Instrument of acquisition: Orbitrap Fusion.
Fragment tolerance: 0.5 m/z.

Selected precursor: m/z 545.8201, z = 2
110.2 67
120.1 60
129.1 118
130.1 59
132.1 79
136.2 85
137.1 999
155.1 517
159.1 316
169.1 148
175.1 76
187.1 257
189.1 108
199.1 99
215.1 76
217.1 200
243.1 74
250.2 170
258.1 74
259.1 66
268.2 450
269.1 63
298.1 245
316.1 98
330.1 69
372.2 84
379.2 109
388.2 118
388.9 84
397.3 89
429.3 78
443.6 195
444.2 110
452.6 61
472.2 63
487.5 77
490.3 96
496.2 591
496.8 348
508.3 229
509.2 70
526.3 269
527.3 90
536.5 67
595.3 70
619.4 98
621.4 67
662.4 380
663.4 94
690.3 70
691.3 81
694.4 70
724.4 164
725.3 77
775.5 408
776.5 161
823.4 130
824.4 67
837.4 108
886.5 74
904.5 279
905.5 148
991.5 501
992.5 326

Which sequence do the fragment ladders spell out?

For the precursor at m/z 545.8201 in charge state 2+, the neutral mass is 1089.626 Da.

Starting from water plus a proton (19.018), the y series reads from the C-terminus:
y? 155.1: +136.1 = a stretch that the mass alone does not identify
y? 268.2: +113.1 = L/I
y? 397.3: +129.1 = E
y? 526.3: +129.0 = E
y? 662.4: +136.1 = a stretch that the mass alone does not identify
y? 775.5: +113.1 = L/I
y? 904.5: +129.0 = E
y? 991.5: +87.0 = S
MH+ - last y ion: 99.1 = V

Series: b; read from: N-terminus; start: a proton (1.007):
b? 187.1: +186.1 = a mass that would fit W, or A + D, or E + G, or S + V
b? 316.1: +129.0 = E
b? 429.3: +113.2 = L/I
b? 694.4: +265.1 = a mass that would fit H + K/Q
b? 823.4: +129.0 = E
From: last b ion; to: whole peptide (MH+ - H2O); difference: 249.2 = a stretch that the mass alone does not identify

Partial sequence: VSEL<gap 136.1>EEL<gap 136.1>. Leu and Ile weigh the same, so both are written L.

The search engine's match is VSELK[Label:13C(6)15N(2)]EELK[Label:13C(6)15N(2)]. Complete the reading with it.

136.1 = K[Label:13C(6)15N(2)] (calculated 136.109)
136.1 = K[Label:13C(6)15N(2)] (calculated 136.109)
Peptide mass: 1089.625 Da (calculated).

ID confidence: near certain, 99%
Annotated peaks:
- y1-H2O, 137.1
- y1, 155.1
- a2, 159.1
- b2-H2O, 169.1
- b2, 187.1
- y2-H2O, 250.2
- y2, 268.2
- b3-H2O, 298.1
- b3, 316.1
- y3-H2O or y6-H2O++, 379.2
- y6++, 388.2
- y3, 397.3
- b4, 429.3
- y8++, 496.2
- y4-H2O, 508.3
- y4, 526.3
- y4 isotope, 527.3
- y5, 662.4
- y5 isotope, 663.4
- b6, 694.4
- y6, 775.5
- y6 isotope, 776.5
- b7, 823.4
- b7 isotope, 824.4
- y7-H2O, 886.5
- y7, 904.5
- y7 isotope, 905.5
- y8, 991.5
- y8 isotope, 992.5